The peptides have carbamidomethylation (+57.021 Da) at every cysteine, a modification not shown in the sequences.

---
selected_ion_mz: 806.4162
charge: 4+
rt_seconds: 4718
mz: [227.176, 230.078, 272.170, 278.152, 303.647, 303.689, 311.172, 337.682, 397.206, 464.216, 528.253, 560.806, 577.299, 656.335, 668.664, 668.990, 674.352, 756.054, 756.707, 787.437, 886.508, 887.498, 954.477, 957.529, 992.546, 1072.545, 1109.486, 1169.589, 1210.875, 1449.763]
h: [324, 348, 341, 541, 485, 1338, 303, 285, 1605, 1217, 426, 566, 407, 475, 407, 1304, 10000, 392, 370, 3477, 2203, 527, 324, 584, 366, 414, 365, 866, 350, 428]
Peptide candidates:
1) LSQVKDHLAQTVEKAEASTNDAVIPLGEMK [90%]
PTMs: none
Formula: C138H232N38O48S
Monoisotopic mass: 3221.6602 Da
Precursor error: -7.6 ppm
Bonds covered: 10 of 29
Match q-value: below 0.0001
Peak identities: [(230.078, "internal ND"), (278.152, "y2"), (311.172, "b3-H2O"), (337.682, "y6++"), (397.206, "internal PLGE"), (464.216, "y4"), (560.806, "b10++"), (577.299, "y5"), (656.335, "y6-H2O"), (674.352, "y6"), (756.054, "b21+++"), (787.437, "y7"), (886.508, "y8"), (957.529, "y9"), (992.546, "b9"), (1169.589, "y11-NH3"), (1449.763, "b13")]

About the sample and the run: The origin of the sample is Streptococcus mutans serotype C. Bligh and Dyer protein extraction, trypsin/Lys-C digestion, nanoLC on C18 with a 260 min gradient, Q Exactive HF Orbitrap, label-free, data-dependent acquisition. Sample conditions: material: cytoplasmic membrane; medium: Terleckyj defined medium; genotype: wild type. The digesting enzyme was trypsin. Spectra from Q Exactive HF.